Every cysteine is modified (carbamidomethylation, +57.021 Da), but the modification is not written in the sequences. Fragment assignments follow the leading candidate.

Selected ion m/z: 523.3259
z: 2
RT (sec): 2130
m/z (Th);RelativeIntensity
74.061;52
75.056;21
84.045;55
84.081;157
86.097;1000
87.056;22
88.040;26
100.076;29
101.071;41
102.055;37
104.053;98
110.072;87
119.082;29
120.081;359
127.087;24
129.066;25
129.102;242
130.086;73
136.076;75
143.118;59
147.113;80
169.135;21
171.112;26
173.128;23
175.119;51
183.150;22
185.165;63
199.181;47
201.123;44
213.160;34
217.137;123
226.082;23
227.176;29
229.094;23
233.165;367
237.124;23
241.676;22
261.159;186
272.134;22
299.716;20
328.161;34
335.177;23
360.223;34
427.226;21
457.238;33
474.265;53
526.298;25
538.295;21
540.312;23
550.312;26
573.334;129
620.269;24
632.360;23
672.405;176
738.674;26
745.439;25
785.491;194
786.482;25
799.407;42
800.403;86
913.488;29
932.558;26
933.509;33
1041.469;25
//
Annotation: 147.113 -> y1 +K, 360.223 -> y3 +NV, 474.265 -> y4 +N, 573.334 -> y5 +V, 672.405 -> y6 +V, 785.491 -> y7 +I, 932.558 -> y8 +F, 261.159 -> b2 +LF, 129.102 -> y1-H2O, 130.086 -> y1-NH3, 457.238 -> y4-NH3, 233.165 -> a2, 185.165 -> internal IV-CO, 213.160 -> internal IV, 229.094 -> internal NN, 328.161 -> internal VNN, 84.081 -> imm(K-NH3), 86.097 -> imm(L/I), 87.056 -> imm(N), 120.081 -> imm(F)
Best match: LFIVVNNVK - almost certain
PTMs: none
Calculated monoisotopic mass: 1044.6332 Da
Mass error: +3.9 ppm
Bond coverage: 7 of 8
Source protein: PTS system sorbose subfamily IIB component (ANACAC_03433, B0MIH8)
Taxon: Anaerostipes caccae
Measured neutral mass: 1044.637 Da

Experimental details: The study's record names Anaerostipes caccae and Pseudoramibacter alactolyticus. The sample: material: cells; time: mid-exponential phase. The peptides come from proteins digested with trypsin. Acquisition: HCD on Q Exactive.